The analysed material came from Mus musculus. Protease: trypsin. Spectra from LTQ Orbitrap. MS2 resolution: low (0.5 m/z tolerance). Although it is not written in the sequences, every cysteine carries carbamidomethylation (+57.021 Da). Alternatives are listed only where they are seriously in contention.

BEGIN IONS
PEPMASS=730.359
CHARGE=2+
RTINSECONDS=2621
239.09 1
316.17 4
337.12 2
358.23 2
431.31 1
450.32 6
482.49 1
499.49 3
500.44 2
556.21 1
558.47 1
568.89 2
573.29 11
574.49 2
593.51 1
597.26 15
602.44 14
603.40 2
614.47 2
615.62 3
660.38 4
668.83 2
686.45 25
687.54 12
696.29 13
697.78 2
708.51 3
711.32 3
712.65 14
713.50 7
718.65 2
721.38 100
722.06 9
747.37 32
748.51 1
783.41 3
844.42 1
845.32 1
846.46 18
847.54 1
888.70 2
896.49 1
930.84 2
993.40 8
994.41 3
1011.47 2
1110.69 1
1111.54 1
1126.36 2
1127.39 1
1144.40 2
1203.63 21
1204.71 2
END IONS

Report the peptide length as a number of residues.
The peptide has 13 residues.

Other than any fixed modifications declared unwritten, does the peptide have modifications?
Yes. What should be reported: a heavy SILAC label on K13.

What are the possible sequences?
- QQPLFVSGGDDYK[Label:13C(6)], probability 0.99

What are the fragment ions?
316.17 y2+; 431.31 y3+; 450.32 b4-NH3+; 597.26 b5-NH3+; 602.44 y11++; 660.38 y6+; 696.29 b6-NH3+; 721.38 precursor-H2O++; 747.37 y7+; 748.51 y7+ isotope; 783.41 b7-NH3+; 846.46 y8+; 847.54 y8+ isotope; 993.40 y9+; 994.41 y9+ isotope; 1203.63 y11+; 1204.71 y11+ isotope

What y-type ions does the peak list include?
y2, y3, y6, y7, y8, y9 and y11.

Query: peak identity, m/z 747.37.
You are looking at y7+ at m/z 747.37, which corresponds to the last 7 residues (SGGDDYK), charge 1+.

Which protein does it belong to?
Coatomer subunit alpha (Copa, Q8CIE6), residues 62 to 74.